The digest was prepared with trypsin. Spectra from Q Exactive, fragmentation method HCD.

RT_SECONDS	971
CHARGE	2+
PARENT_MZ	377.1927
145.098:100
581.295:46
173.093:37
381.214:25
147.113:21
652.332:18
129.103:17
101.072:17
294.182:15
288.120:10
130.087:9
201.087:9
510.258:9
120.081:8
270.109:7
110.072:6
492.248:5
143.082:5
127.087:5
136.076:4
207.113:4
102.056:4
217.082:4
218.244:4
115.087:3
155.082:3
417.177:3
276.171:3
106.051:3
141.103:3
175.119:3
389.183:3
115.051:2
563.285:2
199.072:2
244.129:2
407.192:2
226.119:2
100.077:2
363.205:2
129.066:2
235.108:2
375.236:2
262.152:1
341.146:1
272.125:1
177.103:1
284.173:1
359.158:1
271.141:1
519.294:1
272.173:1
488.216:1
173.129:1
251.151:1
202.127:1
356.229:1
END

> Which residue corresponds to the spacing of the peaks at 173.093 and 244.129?
Gap: 71.036 | Match: alanine (A) | Residue mass: 71.037

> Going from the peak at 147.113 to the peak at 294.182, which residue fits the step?
The residue matching the gap of 147.069 is phenylalanine (F), residue mass 147.068.

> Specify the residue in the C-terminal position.
Lysine [K].

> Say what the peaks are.
147.113 y1 | 294.182 y2 | 381.214 y3 | 510.258 y4 | 581.295 y5 | 652.332 y6 | 173.093 b2 | 244.129 b3 | 129.103 y1-H2O | 130.087 y1-NH3 | 276.171 y2-H2O | 363.205 y3-H2O | 492.248 y4-H2O | 563.285 y5-H2O | 155.082 b2-H2O | 226.119 b3-H2O | 145.098 a2 | 115.087 int. AA-CO | 143.082 int. AA | 199.072 int. ES-H2O | 201.087 int. AE | 207.113 int. SF-CO | 217.082 int. ES | 235.108 int. SF | 270.109 int. AES-H2O | 272.125 int. AAE | 288.120 int. AES | 359.158 int. AAES | 102.056 immonium E | 120.081 immonium F

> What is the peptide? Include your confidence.
TAAESFK (firm)

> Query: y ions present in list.
y1, y2, y3, y4, y5 and y6.

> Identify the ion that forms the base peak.
The peak at m/z 145.098 belongs to a2, i.e. the first 2 residues (TA), charge 1+, minus CO.